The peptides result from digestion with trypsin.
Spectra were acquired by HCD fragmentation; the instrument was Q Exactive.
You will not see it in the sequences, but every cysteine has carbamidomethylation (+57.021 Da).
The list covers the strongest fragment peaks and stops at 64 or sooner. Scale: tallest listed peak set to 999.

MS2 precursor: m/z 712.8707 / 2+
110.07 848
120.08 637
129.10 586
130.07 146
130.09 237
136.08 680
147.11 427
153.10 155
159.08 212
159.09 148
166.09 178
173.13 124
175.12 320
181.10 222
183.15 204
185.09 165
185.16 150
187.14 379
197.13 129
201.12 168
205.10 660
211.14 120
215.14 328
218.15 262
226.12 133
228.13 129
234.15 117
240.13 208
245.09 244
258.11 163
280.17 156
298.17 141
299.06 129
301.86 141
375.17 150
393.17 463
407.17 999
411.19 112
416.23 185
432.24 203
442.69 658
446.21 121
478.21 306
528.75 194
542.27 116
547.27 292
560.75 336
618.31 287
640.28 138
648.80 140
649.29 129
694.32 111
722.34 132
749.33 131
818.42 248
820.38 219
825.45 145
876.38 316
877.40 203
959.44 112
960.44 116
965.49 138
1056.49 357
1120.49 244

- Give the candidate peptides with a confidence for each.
  GSLTTFSIAN[+0.9840]DVAK
Certainty: almost certain, 99%

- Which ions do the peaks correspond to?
  y1 147.11, y2 218.15, y4 432.24, y5 547.27, y6 618.31, y8 818.42, y9 965.49, y1-H2O 129.10, y1-NH3 130.09, y2-NH3 201.12, b3-H2O 240.13, immonium F 120.08